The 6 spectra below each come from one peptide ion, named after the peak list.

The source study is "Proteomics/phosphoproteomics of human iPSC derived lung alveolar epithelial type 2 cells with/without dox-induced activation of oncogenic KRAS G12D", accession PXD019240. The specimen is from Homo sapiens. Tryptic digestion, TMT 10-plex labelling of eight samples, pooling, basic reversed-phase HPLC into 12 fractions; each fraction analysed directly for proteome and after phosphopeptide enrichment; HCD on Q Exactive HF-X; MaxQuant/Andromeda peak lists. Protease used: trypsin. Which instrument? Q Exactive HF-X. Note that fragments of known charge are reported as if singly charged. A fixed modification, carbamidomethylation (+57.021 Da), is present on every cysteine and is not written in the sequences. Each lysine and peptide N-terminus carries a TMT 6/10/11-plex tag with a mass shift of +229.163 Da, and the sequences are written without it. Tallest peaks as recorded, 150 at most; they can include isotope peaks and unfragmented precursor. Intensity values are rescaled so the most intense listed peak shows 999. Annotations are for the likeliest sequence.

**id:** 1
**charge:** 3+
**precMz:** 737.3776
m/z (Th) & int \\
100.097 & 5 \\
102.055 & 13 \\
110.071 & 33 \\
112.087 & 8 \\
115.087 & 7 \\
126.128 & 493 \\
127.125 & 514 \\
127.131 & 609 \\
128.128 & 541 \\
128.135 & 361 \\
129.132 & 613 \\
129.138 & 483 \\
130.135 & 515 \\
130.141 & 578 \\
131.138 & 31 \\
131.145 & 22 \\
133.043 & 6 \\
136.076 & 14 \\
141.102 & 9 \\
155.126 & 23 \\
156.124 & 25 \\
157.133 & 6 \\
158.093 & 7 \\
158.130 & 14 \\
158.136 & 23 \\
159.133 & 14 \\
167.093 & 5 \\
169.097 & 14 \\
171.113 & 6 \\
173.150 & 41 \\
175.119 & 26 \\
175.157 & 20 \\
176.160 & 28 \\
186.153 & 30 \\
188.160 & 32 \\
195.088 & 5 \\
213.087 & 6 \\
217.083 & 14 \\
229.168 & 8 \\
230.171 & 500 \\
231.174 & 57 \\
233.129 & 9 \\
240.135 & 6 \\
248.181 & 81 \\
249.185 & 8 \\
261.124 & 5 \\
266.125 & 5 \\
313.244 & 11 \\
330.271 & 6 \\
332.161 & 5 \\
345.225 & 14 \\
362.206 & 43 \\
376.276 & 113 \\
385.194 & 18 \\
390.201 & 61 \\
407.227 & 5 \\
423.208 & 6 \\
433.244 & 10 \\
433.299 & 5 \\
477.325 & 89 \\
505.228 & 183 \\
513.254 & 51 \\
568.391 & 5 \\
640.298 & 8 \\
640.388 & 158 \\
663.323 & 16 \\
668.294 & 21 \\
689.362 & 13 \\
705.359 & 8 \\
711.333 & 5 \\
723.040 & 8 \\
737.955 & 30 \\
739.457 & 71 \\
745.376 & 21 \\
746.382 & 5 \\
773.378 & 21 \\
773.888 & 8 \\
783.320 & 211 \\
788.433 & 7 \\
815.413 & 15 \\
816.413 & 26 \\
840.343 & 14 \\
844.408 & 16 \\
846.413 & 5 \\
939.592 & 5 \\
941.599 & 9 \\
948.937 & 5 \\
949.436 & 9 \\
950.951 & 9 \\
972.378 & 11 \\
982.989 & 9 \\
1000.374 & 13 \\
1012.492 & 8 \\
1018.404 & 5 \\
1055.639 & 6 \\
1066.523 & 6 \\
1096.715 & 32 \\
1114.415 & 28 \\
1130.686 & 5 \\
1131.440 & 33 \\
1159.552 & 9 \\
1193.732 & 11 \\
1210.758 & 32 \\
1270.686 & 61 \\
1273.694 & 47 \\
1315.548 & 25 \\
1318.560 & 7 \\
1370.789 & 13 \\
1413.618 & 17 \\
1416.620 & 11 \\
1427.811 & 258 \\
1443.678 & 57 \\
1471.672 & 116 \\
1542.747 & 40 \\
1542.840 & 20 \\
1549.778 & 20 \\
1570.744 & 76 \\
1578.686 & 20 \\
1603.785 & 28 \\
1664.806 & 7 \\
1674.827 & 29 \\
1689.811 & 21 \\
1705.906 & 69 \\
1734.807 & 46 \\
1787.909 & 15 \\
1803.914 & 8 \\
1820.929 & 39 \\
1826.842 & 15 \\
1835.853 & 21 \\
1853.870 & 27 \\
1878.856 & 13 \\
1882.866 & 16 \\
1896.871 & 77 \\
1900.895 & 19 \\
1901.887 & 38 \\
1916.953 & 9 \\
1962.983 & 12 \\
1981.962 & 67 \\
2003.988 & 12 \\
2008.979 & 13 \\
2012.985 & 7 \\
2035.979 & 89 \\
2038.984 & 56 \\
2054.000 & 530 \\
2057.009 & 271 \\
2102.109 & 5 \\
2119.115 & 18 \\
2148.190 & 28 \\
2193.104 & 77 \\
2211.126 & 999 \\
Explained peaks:
129.132 → tag reporter
127.131 → tag reporter
130.141 → tag reporter
128.128 → tag reporter
130.135 → tag reporter
127.125 → tag reporter
230.171 → intact tag
126.128 → tag reporter
129.138 → tag reporter
128.135 → tag reporter
1427.811 → y8
783.320 → b4
505.228 → b2
640.388 → y3
1471.672 → b8
376.276 → y1
477.325 → y2
1570.744 → b9
739.457 → y4
1705.906 → y10
390.201 → b1
1443.678 → a8
231.174 → intact tag isotope
362.206 → a1
1542.747 → a9
1820.929 → y11
1210.758 → y6
1096.715 → y5
131.138 → tag reporter
1114.415 → b7
131.145 → tag reporter
668.294 → b3
1542.840 → y9
840.343 → b5
136.076 → imm Y
689.362 → GCNK internal
1370.789 → y7
1000.374 → b6
1193.732 → y6-NH3
972.378 → a6
1803.914 → y11-NH3
640.298 → a3
133.043 → imm C(cam)
Interpretation: CDYDGCNKVYTK
Confidence in the match: very strong
Next best: -
Molecular formula: C87[13C]12H155N20[15N]3O29S2
From protein: Krueppel-like factor 3 (KLF3, P57682)
Taxon: Homo sapiens

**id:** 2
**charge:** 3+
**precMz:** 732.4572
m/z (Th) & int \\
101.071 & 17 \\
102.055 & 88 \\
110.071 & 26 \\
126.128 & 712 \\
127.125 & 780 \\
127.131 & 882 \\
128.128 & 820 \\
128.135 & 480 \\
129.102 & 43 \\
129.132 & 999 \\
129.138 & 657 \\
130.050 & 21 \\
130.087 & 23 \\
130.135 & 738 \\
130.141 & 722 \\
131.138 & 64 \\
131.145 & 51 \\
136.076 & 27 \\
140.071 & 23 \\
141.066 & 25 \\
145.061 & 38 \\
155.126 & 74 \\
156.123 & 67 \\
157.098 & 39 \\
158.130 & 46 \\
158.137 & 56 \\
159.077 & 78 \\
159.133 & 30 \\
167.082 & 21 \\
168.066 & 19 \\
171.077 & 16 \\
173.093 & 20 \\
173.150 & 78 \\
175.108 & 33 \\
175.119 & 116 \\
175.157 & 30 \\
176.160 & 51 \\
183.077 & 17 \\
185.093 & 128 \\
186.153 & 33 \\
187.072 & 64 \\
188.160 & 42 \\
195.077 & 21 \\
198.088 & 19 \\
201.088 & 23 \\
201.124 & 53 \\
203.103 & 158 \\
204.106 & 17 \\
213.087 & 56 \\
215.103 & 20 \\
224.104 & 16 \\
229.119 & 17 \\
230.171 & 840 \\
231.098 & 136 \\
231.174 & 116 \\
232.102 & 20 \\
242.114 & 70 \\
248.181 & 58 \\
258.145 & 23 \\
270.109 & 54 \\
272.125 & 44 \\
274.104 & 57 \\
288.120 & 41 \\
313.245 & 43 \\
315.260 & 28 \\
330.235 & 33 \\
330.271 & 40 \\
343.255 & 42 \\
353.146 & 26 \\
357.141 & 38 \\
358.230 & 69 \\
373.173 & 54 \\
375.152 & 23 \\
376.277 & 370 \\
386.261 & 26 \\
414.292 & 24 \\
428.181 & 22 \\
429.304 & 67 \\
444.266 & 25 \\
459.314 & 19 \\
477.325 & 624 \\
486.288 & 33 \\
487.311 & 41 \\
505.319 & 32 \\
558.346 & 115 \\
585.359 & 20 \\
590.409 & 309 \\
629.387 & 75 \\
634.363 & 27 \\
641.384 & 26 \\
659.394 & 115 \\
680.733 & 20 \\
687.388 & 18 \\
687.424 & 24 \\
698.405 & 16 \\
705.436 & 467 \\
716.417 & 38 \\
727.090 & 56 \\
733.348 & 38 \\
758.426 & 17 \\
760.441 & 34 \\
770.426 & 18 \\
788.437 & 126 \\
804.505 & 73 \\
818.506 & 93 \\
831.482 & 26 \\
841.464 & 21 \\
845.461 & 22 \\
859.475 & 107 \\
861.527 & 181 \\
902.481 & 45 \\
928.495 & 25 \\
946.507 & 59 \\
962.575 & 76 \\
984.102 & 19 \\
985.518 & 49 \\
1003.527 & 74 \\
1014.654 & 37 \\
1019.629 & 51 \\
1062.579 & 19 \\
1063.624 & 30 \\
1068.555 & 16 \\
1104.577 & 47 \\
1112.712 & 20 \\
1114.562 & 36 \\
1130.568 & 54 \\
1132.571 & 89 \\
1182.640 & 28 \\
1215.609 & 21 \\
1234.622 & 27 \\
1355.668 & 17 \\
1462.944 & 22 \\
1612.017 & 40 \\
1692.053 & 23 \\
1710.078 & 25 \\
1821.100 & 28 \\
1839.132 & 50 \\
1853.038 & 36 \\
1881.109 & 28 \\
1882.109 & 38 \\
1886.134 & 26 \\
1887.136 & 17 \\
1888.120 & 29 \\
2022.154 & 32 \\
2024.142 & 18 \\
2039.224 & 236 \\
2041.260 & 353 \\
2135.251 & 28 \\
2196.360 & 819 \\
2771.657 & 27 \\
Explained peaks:
129.132 → tag reporter
127.131 → tag reporter
230.171 → intact tag
128.128 → tag reporter
127.125 → tag reporter
130.135 → tag reporter
130.141 → tag reporter
126.128 → tag reporter
129.138 → tag reporter
128.135 → tag reporter
376.277 → y1
231.174 → intact tag isotope
102.055 → imm E
358.230 → b1
131.138 → tag reporter
131.145 → tag reporter
487.311 → y2-H2O
486.288 → b2
330.235 → a1
505.319 → y2
1821.100 → y9-NH3
136.076 → imm Y
634.363 → y3
1710.078 → y8
1462.944 → b6
585.359 → b3
101.071 → imm Q
Interpretation: QQVYKKVEEK
Confidence in the match: strong
Next best: -
Molecular formula: C89[13C]16H175N19[15N]4O26
From protein: Trifunctional enzyme subunit alpha, mitochondrial (HADHA, P40939)
Taxon: Homo sapiens

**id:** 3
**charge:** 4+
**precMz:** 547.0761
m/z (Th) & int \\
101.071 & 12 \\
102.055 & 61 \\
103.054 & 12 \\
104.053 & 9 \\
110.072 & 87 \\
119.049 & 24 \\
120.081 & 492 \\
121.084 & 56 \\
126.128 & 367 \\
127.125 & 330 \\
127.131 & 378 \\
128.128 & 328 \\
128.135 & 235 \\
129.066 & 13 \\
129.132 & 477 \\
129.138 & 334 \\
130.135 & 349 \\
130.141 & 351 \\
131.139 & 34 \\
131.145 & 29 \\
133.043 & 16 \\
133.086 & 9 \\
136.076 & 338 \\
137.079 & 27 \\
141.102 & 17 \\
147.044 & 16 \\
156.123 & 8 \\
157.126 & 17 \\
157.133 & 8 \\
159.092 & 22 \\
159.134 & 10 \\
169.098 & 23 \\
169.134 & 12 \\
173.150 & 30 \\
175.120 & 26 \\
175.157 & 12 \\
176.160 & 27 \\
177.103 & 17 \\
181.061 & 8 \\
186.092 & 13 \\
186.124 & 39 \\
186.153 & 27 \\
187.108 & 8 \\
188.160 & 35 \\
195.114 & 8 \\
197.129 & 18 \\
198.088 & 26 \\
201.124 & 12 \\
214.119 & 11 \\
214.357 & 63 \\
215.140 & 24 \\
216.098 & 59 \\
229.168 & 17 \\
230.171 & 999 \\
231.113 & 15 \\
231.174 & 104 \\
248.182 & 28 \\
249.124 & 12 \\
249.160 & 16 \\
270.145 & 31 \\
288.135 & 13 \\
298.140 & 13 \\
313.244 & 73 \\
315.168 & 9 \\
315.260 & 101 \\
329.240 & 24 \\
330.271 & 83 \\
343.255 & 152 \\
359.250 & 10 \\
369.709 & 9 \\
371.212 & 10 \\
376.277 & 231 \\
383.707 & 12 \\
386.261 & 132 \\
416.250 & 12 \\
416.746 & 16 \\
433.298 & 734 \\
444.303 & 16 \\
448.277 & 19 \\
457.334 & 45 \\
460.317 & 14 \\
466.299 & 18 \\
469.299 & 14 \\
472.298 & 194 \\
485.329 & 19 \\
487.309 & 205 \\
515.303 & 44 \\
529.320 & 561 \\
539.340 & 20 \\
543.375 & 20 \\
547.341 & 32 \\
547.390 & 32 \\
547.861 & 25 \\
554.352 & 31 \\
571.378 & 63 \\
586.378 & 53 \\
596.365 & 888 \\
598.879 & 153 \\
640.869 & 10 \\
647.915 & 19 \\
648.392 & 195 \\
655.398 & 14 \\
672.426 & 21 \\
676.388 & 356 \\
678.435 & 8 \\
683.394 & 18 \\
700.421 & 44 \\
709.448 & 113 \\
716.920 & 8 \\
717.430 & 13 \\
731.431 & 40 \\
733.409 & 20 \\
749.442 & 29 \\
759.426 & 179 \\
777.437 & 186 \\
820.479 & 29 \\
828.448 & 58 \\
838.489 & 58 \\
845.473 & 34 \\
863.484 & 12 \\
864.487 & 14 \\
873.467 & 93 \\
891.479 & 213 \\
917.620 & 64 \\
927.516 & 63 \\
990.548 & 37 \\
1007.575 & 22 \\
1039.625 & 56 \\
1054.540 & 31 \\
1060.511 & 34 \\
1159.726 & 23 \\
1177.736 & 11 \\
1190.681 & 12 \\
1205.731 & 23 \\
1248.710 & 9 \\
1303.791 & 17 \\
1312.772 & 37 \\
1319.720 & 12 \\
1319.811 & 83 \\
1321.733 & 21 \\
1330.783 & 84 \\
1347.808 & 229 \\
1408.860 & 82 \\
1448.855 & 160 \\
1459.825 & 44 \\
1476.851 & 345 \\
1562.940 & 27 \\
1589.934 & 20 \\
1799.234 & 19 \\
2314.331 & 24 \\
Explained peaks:
230.171 → intact tag
596.365 → y3
433.298 → y2
529.320 → b3
120.081 → imm F
129.132 → tag reporter
127.131 → tag reporter
126.128 → tag reporter
676.388 → b4
130.141 → tag reporter
130.135 → tag reporter
1476.851 → b9
136.076 → imm Y
129.138 → tag reporter
127.125 → tag reporter
128.128 → tag reporter
128.135 → tag reporter
376.277 → y1
1347.808 → b8
891.479 → b6
487.309 → KE internal
648.392 → a4
472.298 → b2
777.437 → b5
759.426 → b5-H2O
1448.855 → a9
343.255 → b1
709.448 → y4
231.174 → intact tag isotope
315.260 → a1
873.467 → b6-H2O
1330.783 → b8-NH3
1319.811 → a8
1408.860 → y8
571.378 → NVK internal
102.055 → imm E
216.098 → TN internal
838.489 → y5
121.084 → imm F isotope
586.378 → VKE internal
457.334 → VK internal
700.421 → NVKE internal
1459.825 → b9-NH3
186.124 → NV-CO internal
990.548 → b7
131.139 → tag reporter
820.479 → y5-H2O
749.442 → a5
131.145 → tag reporter
137.079 → imm Y isotope
198.088 → TN-H2O internal
672.426 → TNVK internal
1589.934 → b10
647.915 → y7²⁺
444.303 → a2
231.113 → FT-H2O internal
469.299 → KE-H2O internal
249.124 → FT internal
863.484 → a6
1177.736 → y6-H2O
214.119 → NV internal
359.250 → y1-NH3
315.168 → TNV internal
Interpretation: IEGFTNVKELYGK
Confidence in the match: very strong
Next best: -
Molecular formula: C93[13C]12H168N19[15N]3O27
From protein: PDZ domain-containing protein GIPC1 (GIPC1, O14908)
Taxon: Homo sapiens

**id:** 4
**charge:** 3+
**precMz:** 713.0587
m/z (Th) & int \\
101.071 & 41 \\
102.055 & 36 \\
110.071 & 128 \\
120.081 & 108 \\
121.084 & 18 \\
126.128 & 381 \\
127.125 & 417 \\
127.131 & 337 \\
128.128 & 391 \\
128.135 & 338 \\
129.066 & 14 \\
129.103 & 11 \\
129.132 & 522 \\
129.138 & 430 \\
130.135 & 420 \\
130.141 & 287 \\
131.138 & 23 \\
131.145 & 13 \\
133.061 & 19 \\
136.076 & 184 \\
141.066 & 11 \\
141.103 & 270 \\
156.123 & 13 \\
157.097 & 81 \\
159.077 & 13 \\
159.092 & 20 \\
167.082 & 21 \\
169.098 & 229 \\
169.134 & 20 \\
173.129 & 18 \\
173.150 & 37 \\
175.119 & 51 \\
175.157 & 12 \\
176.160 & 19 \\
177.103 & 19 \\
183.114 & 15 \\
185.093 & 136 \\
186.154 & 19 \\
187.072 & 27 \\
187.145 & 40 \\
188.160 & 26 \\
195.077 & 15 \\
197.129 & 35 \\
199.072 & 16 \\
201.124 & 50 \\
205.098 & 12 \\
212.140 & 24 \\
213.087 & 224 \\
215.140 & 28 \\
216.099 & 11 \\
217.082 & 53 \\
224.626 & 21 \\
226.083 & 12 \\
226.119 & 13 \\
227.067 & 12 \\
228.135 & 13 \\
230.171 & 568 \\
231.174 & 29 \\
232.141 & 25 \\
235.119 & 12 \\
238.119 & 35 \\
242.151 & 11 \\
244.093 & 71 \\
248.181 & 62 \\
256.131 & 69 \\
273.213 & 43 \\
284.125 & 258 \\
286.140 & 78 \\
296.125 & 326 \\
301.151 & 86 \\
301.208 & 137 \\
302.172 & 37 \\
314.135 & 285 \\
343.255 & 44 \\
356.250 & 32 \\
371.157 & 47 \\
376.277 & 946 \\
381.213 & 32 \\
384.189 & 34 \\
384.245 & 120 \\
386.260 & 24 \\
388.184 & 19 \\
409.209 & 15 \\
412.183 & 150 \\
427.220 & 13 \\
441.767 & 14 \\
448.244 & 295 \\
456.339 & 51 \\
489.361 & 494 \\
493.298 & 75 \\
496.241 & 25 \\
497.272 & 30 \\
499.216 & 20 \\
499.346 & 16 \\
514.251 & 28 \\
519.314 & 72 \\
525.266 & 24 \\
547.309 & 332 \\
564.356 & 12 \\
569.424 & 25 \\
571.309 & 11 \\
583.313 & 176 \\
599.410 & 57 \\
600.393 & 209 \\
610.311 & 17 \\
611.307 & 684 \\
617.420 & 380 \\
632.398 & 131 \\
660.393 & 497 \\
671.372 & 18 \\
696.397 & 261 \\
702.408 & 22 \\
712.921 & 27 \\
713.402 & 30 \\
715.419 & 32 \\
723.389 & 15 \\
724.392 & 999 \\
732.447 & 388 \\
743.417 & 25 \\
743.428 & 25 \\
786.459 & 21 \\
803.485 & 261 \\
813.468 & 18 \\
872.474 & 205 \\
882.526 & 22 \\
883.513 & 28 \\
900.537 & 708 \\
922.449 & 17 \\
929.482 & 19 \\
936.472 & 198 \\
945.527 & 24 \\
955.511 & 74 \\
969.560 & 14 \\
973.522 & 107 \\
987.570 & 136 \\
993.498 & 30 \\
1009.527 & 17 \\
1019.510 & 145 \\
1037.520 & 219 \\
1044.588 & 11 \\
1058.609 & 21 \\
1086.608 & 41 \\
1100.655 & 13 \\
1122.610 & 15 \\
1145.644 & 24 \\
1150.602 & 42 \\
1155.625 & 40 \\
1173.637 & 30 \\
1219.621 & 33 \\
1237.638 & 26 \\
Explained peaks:
724.392 → b4
376.277 → y1
900.537 → y6
611.307 → b3
230.171 → intact tag
129.132 → tag reporter
660.393 → b4-CH4SO
489.361 → y2
129.138 → tag reporter
130.135 → tag reporter
127.125 → tag reporter
128.128 → tag reporter
732.447 → y4
126.128 → tag reporter
617.420 → y3
128.135 → tag reporter
127.131 → tag reporter
547.309 → b3-CH4SO
296.125 → PDT-H2O internal
448.244 → b2
130.141 → tag reporter
314.135 → PDT internal
141.103 → PA-CO internal
696.397 → a4
803.485 → y5
284.125 → PAD internal
169.098 → PA internal
213.087 → PD internal
1037.520 → b7
600.393 → y3-NH3
872.474 → b6-CH4SO
936.472 → b6
136.076 → imm Y
583.313 → a3
412.183 → PADQ internal
1019.510 → b7-H2O
301.208 → b1
185.093 → SP internal
987.570 → y7
384.245 → b2-CH4SO
973.522 → b7-CH4SO
157.097 → SP-CO internal
244.093 → DQ internal
256.131 → SPA internal
599.410 → y3-H2O
217.082 → DT internal
201.124 → LS internal
371.157 → SPAD internal
273.213 → a1
1150.602 → b8
101.071 → imm Q
1086.608 → b8-CH4SO
187.145 → TL-CO internal
302.172 → TLS internal
197.129 → TL-H2O internal
238.119 → SPA-H2O internal
1219.621 → b9-H2O
715.419 → y4-NH3
1173.637 → b9-CH4SO
231.174 → intact tag isotope
215.140 → TL internal
514.251 → PDTLS internal
883.513 → y6-NH3
187.072 → AD internal
1237.638 → b9
525.266 → PADQL internal
131.138 → tag reporter
882.526 → y6-H2O
167.082 → SP-H2O internal
786.459 → y5-NH3
173.129 → LS-CO internal
1009.527 → a7
199.072 → DT-H2O internal
183.114 → LS-H2O internal
1122.610 → a8
969.560 → y7-H2O
441.767 → y6-H2O²⁺
1100.655 → y8
427.220 → LPDT internal
131.145 → tag reporter
159.077 → AD-CO internal
216.099 → DQ-CO internal
242.151 → QL internal
Interpretation: AM[+15.9949]YLPDTLSPADQLK
Confidence in the match: very strong
Next best: -
Molecular formula: C90[13C]8H159N19[15N]2O29S
From protein: Mitochondrial proton/calcium exchanger protein (LETM1, O95202)
Taxon: Homo sapiens

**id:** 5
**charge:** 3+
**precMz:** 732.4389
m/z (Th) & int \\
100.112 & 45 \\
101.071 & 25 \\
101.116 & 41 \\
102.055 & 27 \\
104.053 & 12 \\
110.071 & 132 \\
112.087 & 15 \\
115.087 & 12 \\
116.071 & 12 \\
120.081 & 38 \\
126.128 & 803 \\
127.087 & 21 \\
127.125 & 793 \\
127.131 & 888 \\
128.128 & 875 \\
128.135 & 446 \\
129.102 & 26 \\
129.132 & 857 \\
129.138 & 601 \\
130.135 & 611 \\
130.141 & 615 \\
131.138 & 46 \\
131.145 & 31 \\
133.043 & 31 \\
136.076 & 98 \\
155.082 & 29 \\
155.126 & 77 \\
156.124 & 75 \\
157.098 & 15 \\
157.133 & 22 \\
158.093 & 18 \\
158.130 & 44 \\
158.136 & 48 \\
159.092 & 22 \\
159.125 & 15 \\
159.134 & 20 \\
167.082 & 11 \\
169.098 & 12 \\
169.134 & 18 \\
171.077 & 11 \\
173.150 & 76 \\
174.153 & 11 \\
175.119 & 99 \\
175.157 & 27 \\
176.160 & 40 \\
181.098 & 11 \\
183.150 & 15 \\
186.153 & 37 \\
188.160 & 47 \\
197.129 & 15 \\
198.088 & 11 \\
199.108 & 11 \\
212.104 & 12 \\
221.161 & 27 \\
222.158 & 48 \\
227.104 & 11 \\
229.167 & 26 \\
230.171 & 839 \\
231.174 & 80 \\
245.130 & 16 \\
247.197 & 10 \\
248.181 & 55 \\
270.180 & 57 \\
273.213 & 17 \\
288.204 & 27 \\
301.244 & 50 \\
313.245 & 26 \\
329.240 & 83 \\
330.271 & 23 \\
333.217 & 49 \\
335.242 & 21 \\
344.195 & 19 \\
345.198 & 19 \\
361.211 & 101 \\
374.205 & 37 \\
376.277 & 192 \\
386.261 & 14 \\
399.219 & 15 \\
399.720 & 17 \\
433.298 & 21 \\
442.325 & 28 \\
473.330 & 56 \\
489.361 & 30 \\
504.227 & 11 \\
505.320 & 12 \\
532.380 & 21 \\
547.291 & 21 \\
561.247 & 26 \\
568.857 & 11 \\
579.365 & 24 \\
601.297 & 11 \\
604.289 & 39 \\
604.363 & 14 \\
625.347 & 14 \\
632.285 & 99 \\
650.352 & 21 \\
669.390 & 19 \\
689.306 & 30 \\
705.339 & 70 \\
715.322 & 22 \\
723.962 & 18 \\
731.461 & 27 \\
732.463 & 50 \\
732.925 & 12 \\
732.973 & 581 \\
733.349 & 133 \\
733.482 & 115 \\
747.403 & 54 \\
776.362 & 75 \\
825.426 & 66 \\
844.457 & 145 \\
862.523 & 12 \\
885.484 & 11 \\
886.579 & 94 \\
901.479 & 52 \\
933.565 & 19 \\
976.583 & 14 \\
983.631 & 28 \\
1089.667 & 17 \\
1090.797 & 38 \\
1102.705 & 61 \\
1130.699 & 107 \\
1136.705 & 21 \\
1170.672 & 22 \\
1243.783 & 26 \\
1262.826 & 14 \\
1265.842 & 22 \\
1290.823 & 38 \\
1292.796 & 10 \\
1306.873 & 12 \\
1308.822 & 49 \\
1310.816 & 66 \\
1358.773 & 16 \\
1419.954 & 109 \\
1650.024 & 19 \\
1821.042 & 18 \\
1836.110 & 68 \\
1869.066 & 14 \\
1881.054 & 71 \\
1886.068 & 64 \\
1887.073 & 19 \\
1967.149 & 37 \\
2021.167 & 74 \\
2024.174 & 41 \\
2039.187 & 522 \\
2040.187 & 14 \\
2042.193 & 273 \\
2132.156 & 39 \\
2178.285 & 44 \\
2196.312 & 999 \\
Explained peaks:
127.131 → tag reporter
128.128 → tag reporter
129.132 → tag reporter
230.171 → intact tag
126.128 → tag reporter
127.125 → tag reporter
130.141 → tag reporter
130.135 → tag reporter
129.138 → tag reporter
128.135 → tag reporter
376.277 → y1
1419.954 → y6
361.211 → b1
231.174 → intact tag isotope
776.362 → b4
333.217 → a1
131.138 → tag reporter
1090.797 → y3
131.145 → tag reporter
102.055 → imm E
159.092 → imm W
547.291 → b2
1306.873 → y5
104.053 → imm M
Interpretation: MWNDLSEKKK
Confidence in the match: strong
Next best: -
Molecular formula: C88[13C]16H171N19[15N]4O25S
From protein: Nucleolar transcription factor 1 (UBTF, P17480)
Taxon: Homo sapiens

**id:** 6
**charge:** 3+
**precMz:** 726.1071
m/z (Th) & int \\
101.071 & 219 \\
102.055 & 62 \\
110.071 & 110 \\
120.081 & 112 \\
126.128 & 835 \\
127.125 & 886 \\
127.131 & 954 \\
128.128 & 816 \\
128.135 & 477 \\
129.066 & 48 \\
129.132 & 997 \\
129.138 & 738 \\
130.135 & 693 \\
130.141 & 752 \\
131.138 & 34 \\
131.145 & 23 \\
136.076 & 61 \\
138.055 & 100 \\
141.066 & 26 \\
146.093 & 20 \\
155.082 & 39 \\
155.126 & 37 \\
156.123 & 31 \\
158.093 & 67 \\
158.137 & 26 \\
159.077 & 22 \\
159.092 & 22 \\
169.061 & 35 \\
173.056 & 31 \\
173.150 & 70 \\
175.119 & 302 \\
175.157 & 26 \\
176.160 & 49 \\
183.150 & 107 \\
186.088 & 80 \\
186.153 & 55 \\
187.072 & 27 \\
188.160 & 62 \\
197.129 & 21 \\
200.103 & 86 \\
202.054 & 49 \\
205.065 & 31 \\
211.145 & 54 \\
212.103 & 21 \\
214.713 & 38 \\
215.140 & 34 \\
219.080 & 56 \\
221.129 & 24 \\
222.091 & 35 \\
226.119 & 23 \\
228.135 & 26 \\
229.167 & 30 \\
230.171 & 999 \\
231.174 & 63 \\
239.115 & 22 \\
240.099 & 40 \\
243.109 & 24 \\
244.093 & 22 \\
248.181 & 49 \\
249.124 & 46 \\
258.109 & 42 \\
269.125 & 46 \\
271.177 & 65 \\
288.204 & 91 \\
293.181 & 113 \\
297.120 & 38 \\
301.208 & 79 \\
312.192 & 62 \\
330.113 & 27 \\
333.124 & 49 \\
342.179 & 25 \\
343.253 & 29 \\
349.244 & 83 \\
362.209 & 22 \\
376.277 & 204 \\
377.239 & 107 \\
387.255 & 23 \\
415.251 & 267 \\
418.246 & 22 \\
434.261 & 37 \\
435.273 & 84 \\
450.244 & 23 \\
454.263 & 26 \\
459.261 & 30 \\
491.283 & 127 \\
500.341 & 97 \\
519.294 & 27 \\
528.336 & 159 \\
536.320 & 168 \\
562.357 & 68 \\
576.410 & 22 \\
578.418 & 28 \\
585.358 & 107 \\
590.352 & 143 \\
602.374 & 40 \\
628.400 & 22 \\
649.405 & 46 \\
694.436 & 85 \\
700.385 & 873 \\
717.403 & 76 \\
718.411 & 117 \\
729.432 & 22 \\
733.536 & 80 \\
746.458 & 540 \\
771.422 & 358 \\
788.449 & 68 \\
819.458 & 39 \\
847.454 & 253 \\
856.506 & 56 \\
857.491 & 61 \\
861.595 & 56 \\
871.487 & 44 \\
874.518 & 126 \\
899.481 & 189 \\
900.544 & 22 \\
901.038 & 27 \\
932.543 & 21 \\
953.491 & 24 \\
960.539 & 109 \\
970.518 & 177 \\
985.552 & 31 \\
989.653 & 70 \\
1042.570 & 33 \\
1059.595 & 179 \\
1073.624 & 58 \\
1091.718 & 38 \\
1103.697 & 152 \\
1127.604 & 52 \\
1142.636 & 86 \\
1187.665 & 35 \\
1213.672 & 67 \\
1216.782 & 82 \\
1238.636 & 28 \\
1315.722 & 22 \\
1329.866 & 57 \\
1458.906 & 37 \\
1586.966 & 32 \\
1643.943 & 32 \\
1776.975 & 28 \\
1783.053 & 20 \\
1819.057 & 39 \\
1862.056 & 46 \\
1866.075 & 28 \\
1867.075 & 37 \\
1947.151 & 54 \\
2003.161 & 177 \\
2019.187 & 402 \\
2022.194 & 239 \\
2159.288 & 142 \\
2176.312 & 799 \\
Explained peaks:
230.171 → intact tag
129.132 → tag reporter
127.131 → tag reporter
127.125 → tag reporter
126.128 → tag reporter
128.128 → tag reporter
2176.312 → precursor
130.141 → tag reporter
129.138 → tag reporter
130.135 → tag reporter
128.135 → tag reporter
847.454 → b6
101.071 → imm Q
376.277 → y1
1103.697 → y5
590.352 → b4
491.283 → b3
718.411 → b5
120.081 → imm F
960.539 → b7
377.239 → b1
349.244 → a1
1216.782 → y6
733.536 → y2
989.653 → y4
562.357 → a4
231.174 → intact tag isotope
102.055 → imm E
1073.624 → b8
1329.866 → y7
861.595 → y3
819.458 → a6
1458.906 → y8
434.261 → b2
1187.665 → b9
131.138 → tag reporter
1586.966 → y9
342.179 → GGVQ internal
131.145 → tag reporter
1315.722 → b10
900.544 → y12²⁺
932.543 → a7
Interpretation: FGGVQELLNQQKK
Confidence in the match: very strong
Next best: -
Molecular formula: C90[13C]12H169N22[15N]3O26
From protein: ADP-ribose glycohydrolase OARD1 (OARD1, Q9Y530)
Taxon: Homo sapiens